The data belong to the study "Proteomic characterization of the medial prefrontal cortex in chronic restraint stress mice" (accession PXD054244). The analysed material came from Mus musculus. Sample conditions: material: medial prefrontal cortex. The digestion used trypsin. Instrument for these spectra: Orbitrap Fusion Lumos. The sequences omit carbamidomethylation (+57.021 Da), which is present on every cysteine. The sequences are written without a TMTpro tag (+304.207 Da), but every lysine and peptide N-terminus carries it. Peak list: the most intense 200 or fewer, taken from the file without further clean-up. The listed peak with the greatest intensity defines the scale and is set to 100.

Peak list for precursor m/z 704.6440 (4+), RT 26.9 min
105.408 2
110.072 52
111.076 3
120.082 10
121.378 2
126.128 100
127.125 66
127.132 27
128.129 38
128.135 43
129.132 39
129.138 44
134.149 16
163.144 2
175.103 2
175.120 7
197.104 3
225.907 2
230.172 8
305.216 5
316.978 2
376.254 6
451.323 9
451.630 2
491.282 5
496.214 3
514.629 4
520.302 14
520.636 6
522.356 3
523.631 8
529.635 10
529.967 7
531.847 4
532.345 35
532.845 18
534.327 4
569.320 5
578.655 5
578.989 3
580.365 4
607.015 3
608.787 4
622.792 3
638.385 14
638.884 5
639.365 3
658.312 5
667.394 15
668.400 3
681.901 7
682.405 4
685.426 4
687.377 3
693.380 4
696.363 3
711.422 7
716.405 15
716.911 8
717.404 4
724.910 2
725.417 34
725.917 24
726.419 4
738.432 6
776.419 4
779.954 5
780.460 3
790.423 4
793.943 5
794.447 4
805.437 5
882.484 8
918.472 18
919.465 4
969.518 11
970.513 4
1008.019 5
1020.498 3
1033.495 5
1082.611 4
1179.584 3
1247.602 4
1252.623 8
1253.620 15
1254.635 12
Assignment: ATGPKPDSSHFISGSASEK (prob. 99%)
Chemical formula: C105[13C]21H202N26[15N]6O39
Monoisotopic mass: 2814.5334 Da
Precursor error: +4.8 ppm
Backbone bonds with an ion: 14 of 18
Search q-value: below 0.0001
Precursor neutral mass: 2814.547 Da
Stretches of unproven order: T2-G3, P4-K5, P6-D7, G14-S15
Peak identities: 451.323 y1, 580.365 y2, 667.394 y3, 738.432 y4, 882.484 y6, 969.518 y7, 1082.611 y8, 376.254 b1, 534.327 b3, 532.345 b5(2+), 638.385 b7(2+), 681.901 b8(2+), 725.417 b9(2+), 793.943 b10(2+), 529.635 b10(3+), 578.655 b11(3+), 693.380 b15(3+), 716.405 b9-18(2+), 110.072 imm H, 120.082 imm F, 305.216 tag ion, 126.128 reporter, 127.125 reporter, 127.132 reporter, 128.129 reporter, 128.135 reporter, 129.132 reporter, 129.138 reporter, 134.149 reporter, 111.076 imm H iso1, 529.967 b10(3+) iso1, 532.845 b5(2+) iso1, 578.989 b11(3+) iso1, 638.884 b7(2+) iso1, 668.400 y3 iso1, 682.405 b8(2+) iso1, 716.911 b9-18(2+) iso1, 725.917 b9(2+) iso1, 726.419 b9(2+) iso2, 794.447 b10(2+) iso1, 970.513 y7 iso1